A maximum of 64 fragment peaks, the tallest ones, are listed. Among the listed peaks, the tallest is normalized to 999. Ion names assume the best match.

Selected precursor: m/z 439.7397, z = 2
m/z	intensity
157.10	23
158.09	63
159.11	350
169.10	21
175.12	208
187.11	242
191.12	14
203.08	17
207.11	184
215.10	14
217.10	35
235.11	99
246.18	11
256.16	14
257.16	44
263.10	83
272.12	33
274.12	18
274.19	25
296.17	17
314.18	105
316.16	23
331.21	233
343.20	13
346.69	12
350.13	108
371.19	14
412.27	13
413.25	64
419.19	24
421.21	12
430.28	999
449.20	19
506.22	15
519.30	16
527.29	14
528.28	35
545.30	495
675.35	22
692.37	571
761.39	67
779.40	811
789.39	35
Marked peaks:
y4: 430.28
y7: 779.40
y6: 692.37
y5: 545.30
a2: 159.11
b2: 187.11
y3: 331.21
y1: 175.12
internal SF-CO: 207.11
internal SFD: 350.13
y3-NH3: 314.18
internal SF: 235.11
internal FD: 263.10
y7-H2O: 761.39
y4-NH3: 413.25
y1-NH3: 158.09
y2-NH3: 257.16
y5-NH3: 528.28
internal SF-H2O: 217.10
internal DVG: 272.12
y2: 274.19
internal FDVG: 419.19
internal VG: 157.10
b3-H2O: 316.16
y6-NH3: 675.35
b2-H2O: 169.10
b4: 449.20
internal VGV: 256.16
y5-H2O: 527.29
internal DVGV: 371.19
y4-H2O: 412.27
a4: 421.21
y6++: 346.69
Possible sequences: {"VSFDVGVR": "99%"}
PTMs: none
Molecular formula: C39H63N11O12
Precursor error: -1.0 ppm
Matched intensity: 97%
Bonds covered: 7 of 7
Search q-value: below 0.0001
From protein: Ornithine carbamoyltransferase (argF, Q5LUT9)
Order not shown by the fragments: none

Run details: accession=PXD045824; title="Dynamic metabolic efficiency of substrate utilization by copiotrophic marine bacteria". The study covers Alteromonas macleodii and Ruegeria pomeroyi DSS-3. Recorded for this sample: strain: DSS-3; material: cells; medium: acetate. For digestion, trypsin was used. These spectra were measured on Orbitrap Fusion.